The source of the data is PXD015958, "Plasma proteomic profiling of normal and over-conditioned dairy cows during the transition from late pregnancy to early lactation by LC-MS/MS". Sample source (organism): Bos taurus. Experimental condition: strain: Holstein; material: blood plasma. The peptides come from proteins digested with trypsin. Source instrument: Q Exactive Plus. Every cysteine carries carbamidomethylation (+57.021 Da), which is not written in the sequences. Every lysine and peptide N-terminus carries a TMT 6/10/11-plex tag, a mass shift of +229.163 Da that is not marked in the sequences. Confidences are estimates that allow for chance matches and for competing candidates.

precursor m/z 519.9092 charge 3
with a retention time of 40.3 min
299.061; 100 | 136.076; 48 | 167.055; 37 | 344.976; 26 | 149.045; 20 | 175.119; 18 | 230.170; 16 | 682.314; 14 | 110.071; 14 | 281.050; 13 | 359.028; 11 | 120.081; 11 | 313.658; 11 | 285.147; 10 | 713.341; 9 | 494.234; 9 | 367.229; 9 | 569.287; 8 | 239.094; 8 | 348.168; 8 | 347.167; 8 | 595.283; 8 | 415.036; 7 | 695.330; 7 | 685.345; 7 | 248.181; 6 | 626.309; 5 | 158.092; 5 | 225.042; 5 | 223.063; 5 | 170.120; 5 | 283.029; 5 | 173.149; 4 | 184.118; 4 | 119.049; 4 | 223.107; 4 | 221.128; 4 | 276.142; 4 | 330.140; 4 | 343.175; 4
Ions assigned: y1 +R (175.12), y3 +GD (347.17), y4 +F (494.23), y5 +T (595.28), y6 +S (682.31), b1 +H (367.23), b1^2 (184.12), b3 +SD (569.29), b3^2 (285.15), b4 +G (626.31), b4^2 (313.66), b5 +S (713.34), y1-17 (158.09), y3-17 (330.14), b3-18^2 (276.14), b5-18 (695.33), b5-18^2 (348.17), a5 (685.35), immonium H (110.07), immonium F (120.08), immonium Y (136.08), tag ion (230.17)
Call: HSDGSYSTFGDR, probability 99%
Modified residues: only the fixed ones
Molecular formula: C63[13C]4H97N18[15N]O24
Monoisotopic mass: 1556.7058 Da
Precursor error: -0.0 ppm
Protein match: Pregnancy zone protein (LOC506828, F1MJK3)
Protein's organism: Bos taurus
Measured neutral mass: 1556.706 Da
Residues the ladder does not order: S2-D3, G10-D11